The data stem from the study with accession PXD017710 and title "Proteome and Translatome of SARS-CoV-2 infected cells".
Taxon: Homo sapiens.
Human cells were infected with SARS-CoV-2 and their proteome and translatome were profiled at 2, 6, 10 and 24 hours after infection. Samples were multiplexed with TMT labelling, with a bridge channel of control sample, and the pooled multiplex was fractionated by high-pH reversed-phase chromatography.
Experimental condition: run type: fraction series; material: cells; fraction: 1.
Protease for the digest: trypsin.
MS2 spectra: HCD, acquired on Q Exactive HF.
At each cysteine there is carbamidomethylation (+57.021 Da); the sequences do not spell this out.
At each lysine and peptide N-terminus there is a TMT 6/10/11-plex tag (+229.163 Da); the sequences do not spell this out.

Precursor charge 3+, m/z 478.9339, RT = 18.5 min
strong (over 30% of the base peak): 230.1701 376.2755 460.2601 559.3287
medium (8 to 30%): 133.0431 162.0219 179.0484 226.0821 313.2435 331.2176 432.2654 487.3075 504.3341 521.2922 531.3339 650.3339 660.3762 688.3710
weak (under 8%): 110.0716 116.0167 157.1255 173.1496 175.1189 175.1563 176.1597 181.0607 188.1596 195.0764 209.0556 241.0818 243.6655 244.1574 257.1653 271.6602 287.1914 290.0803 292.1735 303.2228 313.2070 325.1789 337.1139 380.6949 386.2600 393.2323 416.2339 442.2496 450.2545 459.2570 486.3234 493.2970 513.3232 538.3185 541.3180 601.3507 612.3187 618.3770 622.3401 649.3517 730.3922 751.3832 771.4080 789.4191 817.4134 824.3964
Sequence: TEVEENQK, 0.99
Modifications: only the fixed ones | Chemical formula: C55[13C]8H105N13[15N]2O22 | Calculated mass: 1433.7768 Da | Mass error: +2.2 ppm | Share of listed intensity explained: 65% | Bond coverage: 7 of 7 | Observed mass: 1433.780 Da | Stretches of unproven order: none
Peak labels:
intact tag	230.1701
y2-NH3²⁺	244.1574
a1	303.2228
b1	331.2176
y1	376.2755
a2	432.2654
b2-H2O	442.2496
b2	460.2601
y2-H2O	486.3234
y2-NH3	487.3075
y2	504.3341
a3	531.3339
b3-H2O	541.3180
b3	559.3287
y3-NH3	601.3507
y3	618.3770
a4	660.3762
b4	688.3710
y4-NH3	730.3922
a5	789.4191
b5	817.4134